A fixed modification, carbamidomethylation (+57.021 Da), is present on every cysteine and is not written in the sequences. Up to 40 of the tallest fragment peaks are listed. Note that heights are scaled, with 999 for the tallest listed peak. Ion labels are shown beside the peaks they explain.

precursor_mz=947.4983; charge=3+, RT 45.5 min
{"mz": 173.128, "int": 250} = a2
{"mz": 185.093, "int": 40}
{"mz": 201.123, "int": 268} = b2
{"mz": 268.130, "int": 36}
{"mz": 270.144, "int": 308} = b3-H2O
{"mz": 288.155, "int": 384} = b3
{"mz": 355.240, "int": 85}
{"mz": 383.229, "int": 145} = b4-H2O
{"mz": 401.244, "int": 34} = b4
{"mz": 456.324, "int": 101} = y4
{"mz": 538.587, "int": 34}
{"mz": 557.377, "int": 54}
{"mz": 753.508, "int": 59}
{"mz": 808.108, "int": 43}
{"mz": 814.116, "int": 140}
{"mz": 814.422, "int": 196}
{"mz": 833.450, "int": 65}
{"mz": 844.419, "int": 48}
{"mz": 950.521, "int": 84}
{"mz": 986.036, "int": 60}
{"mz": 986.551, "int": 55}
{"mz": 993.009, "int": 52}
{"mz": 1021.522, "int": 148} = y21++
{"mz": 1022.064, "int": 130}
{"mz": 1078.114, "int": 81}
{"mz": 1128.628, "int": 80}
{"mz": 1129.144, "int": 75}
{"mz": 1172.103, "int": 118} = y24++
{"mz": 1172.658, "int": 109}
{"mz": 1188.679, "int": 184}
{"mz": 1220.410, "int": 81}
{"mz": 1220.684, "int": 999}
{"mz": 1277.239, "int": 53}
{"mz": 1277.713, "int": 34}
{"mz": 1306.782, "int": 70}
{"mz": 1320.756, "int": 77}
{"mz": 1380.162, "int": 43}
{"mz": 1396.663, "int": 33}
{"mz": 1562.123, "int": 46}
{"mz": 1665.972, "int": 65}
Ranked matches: {"SLSLPSTIAAPHPM[+15.9949]DGPPGGSTPVTPVIK": "60%"}

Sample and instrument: Organism: Homo sapiens. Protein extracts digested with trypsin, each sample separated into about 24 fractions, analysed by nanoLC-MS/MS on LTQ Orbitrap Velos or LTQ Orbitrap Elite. Dissociation method: HCD.